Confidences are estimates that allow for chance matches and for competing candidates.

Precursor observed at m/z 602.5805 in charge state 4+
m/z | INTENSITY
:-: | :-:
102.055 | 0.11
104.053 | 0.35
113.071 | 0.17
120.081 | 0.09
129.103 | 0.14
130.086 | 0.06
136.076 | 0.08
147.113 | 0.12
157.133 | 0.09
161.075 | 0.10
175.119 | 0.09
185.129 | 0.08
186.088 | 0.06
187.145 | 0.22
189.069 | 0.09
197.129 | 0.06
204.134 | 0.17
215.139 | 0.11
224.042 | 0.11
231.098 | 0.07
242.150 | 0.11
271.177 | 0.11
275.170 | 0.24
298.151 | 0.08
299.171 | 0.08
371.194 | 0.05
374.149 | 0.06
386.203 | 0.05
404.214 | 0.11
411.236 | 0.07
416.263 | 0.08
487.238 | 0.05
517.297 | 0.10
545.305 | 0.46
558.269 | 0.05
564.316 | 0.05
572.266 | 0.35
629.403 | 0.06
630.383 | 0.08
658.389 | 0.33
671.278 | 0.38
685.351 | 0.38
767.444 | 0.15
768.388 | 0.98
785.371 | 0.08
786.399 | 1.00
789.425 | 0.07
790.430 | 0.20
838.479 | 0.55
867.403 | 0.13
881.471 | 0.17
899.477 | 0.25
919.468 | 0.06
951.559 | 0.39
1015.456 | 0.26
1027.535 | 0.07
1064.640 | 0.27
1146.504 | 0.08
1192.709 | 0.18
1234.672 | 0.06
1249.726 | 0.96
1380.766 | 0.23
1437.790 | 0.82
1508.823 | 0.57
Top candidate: KGEADAITIAGMGGALIAHILEAGK (confidence 99%)
Modified residues: none; Calculated monoisotopic mass: 2406.2941 Da; Error: -0.5 ppm; Matched intensity: 75%; Cleavages seen: 19 of 24; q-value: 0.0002; Measured neutral mass: 2406.293 Da; Residues whose order the peaks leave open: K1-A4, D5-A6, G14-A15
Peak identities:
102.055	immonium E
104.053	immonium M
129.103	y1-H2O
130.086	y1-NH3
147.113	y1
157.133	AI-CO internal
161.075	GM-CO internal
185.129	AI internal
186.088	GGA internal
187.145	IT-CO internal
189.069	GM internal
197.129	IT-H2O internal
204.134	y2
215.139	IT internal
242.150	IAG internal
275.170	y3
299.171	GGAL internal
371.194	ADAI internal
386.203	b4
404.214	y4
517.297	y5
572.266	b6
630.383	y6
685.351	b7
767.444	y7
768.388	b8-H2O
786.399	b8
838.479	y8
881.471	b9-H2O
899.477	b9
951.559	y9
1027.535	b11
1064.640	y10
1192.709	y12
1249.726	y13
1380.766	y14
1437.790	y15
1508.823	y16

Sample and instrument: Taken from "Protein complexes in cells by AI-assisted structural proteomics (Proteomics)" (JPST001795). Sample source (organism): Bacillus subtilis subsp. subtilis str. 168. In-cell crosslinking mass spectrometry (DSSO crosslinker) and co-fractionation mass spectrometry were combined to identify protein–protein interactions in Bacillus subtilis 168. The interactions were then modelled with AlphaFold-Multimer. A whole-cell label-free proteome of untreated cells was used to estimate protein abundance. Experimental condition: strain: 168. Cleaved with trypsin. The mass spectrometer was Q Exactive.